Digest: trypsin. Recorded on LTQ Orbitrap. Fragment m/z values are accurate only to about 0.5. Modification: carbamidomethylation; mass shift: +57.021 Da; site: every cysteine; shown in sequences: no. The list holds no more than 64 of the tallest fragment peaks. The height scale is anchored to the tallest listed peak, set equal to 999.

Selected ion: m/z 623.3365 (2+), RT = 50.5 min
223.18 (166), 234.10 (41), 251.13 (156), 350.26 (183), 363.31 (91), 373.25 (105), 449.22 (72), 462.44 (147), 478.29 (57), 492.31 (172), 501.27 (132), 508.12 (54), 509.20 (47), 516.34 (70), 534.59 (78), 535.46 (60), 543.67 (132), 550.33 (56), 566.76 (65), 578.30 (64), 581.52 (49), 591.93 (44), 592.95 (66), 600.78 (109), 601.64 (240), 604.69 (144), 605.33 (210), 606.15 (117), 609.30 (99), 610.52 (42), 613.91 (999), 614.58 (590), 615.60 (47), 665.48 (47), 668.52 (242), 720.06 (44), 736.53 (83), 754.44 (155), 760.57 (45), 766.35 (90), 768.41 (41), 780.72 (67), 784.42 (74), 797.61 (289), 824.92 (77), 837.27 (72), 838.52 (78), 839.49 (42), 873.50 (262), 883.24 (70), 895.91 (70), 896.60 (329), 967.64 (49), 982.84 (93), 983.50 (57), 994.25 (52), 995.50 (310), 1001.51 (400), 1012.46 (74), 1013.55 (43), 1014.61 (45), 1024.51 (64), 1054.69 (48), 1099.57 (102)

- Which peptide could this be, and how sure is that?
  {"SYVVESLDISK(+6)": 0.99}

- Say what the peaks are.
  a2 or y2-NH3 (223.18), b2 (251.13), b3 (350.26), b4 (449.22), a5 (550.33), b5 (578.30), y5 (581.52), precursor-H2O++ (613.91), b6 (665.48), y6 (668.52), b7-H2O (760.57), y7 (797.61), y8 (896.60), y9 (995.50)

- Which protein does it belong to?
  Protein SCP160 (SCP160, P06105), residues 388 to 398.

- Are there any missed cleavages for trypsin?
  No site was missed.

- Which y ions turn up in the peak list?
  y5, y6, y7, y8 and y9.

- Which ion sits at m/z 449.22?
  m/z 449.22 is labelled b4, which refers to the first 4 residues (SYVV), charge 1+.